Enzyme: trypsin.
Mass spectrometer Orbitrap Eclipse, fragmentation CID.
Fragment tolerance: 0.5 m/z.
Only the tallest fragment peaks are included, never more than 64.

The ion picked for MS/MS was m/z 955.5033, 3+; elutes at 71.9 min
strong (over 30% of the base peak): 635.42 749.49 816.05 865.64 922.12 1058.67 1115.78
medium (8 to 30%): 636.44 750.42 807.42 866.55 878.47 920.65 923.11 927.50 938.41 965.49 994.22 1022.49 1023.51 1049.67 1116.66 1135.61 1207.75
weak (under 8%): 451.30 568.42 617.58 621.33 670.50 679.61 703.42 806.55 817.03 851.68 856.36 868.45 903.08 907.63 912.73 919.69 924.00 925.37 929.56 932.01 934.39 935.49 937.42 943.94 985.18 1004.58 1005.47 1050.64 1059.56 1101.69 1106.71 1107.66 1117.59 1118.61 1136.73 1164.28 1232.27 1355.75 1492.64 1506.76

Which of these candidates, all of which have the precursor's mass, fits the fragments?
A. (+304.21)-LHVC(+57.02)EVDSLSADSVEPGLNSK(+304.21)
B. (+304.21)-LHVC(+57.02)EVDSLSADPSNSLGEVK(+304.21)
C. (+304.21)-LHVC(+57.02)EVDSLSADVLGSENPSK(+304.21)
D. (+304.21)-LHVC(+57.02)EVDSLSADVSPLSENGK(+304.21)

Option C.

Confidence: 0.99
Interpreted peaks: 1115.78 = b18 2+, 922.12 = b14 2+, 865.64 = b13 2+, 635.42 = y3, 1058.67 = b17 2+, 749.49 = y4, 816.05 = b12 2+, 1022.49 = y7, 1049.67 = b17-H2O 2+, 1135.61 = y8, 1023.51 = y7 isotope, 994.22 = b16 2+, 750.42 = y4 isotope, 878.47 = y5, 1207.75 = b20 2+, 965.49 = y6, 1118.61 = y8-NH3, 451.30 = y1, 1136.73 = y8 isotope, 1164.28 = b19 2+, 1005.47 = y7-NH3, 568.42 = y8 2+, 1004.58 = y7-H2O